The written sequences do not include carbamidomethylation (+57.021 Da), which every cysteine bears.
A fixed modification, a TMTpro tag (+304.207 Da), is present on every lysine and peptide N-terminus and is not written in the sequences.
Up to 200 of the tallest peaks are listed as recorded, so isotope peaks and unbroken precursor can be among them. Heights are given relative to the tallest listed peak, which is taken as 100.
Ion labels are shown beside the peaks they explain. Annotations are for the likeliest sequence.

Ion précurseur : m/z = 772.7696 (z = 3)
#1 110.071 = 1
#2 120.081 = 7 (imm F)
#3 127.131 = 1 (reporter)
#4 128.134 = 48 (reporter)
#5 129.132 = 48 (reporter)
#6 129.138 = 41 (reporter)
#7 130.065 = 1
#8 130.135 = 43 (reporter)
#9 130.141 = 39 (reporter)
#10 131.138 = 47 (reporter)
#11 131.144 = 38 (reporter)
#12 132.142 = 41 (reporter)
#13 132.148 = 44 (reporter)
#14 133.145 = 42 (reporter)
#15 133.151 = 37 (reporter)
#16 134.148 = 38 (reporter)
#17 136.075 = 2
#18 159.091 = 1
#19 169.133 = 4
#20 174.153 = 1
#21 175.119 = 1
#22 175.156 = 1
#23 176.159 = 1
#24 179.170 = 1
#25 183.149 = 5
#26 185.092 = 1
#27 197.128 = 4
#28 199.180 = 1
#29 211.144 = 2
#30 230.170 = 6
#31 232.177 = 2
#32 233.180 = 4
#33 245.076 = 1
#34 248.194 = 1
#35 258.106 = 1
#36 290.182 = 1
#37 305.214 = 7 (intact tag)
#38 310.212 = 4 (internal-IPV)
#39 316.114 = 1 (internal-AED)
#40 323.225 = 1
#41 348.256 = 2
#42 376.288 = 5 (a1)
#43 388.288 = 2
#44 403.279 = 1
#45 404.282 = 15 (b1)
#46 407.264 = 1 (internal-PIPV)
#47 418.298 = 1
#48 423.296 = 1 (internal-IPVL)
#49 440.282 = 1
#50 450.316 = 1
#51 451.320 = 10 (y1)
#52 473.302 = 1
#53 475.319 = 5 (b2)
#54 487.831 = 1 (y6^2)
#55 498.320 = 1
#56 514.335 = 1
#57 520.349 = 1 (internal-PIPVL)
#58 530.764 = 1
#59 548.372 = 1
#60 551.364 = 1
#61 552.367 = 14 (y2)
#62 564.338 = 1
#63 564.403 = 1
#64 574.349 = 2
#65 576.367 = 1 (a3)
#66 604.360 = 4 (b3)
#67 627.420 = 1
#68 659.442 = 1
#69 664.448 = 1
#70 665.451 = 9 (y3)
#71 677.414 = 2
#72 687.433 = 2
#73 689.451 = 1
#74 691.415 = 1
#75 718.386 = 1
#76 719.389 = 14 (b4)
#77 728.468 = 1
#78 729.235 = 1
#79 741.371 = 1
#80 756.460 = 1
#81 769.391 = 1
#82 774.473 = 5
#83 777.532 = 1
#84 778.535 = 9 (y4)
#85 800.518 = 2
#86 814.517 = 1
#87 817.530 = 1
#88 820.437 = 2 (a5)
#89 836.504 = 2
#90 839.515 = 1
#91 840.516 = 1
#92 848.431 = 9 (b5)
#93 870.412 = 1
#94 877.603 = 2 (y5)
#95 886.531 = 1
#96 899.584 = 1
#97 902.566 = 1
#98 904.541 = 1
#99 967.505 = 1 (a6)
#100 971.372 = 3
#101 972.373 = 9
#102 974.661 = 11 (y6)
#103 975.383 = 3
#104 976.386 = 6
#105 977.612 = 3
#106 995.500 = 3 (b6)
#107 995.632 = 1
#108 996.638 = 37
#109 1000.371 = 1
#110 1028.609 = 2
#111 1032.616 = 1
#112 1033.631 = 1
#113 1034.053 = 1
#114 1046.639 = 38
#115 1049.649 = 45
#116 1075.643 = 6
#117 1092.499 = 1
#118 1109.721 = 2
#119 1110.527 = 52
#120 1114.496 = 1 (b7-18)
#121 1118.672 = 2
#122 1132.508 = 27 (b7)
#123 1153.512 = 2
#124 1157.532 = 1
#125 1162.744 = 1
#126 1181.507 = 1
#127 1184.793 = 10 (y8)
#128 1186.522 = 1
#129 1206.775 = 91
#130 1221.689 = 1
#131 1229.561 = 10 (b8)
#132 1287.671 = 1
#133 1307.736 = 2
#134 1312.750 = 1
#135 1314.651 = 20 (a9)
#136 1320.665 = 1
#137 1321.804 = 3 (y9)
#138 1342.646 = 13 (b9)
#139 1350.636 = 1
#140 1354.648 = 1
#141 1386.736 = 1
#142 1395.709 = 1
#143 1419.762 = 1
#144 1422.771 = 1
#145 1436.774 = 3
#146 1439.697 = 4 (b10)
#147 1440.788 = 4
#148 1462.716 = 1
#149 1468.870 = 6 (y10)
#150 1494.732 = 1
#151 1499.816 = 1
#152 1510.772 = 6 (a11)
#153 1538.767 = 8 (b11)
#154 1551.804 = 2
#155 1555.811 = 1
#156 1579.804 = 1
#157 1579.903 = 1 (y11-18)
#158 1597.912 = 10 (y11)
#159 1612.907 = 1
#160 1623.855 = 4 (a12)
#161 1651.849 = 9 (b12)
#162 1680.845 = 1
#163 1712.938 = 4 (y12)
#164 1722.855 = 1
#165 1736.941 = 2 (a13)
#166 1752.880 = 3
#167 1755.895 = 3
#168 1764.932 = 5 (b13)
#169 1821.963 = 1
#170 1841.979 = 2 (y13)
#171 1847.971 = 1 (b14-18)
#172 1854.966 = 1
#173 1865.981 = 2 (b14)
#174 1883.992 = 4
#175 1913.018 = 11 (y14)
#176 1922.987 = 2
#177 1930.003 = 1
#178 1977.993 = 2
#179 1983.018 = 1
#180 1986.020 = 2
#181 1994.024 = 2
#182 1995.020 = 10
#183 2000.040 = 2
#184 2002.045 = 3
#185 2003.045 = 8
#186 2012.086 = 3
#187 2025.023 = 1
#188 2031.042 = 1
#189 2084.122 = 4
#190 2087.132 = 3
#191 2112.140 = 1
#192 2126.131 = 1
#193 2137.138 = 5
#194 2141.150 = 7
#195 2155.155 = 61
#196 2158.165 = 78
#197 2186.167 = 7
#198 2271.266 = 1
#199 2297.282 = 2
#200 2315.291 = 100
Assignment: VAEDEFDPIPVLITK with a sodium ion in place of a proton (+21.982 Da); the site is not settled
Posterior probability: 90%
Could also be: none close

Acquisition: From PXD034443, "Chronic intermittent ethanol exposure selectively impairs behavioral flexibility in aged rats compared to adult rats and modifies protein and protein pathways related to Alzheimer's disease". The sample under study is from Rattus norvegicus. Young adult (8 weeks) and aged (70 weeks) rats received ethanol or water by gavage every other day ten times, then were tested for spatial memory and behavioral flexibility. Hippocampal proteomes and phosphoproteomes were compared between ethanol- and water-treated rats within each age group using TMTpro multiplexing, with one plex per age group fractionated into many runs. Recorded for this sample: material: hippocampus; time: aged (70 weeks old at start); tmt mix: ethanol gavage and water gavage rats; fraction: 24. Enzyme used for proteolysis: trypsin. For these measurements the instrument was Q Exactive HF.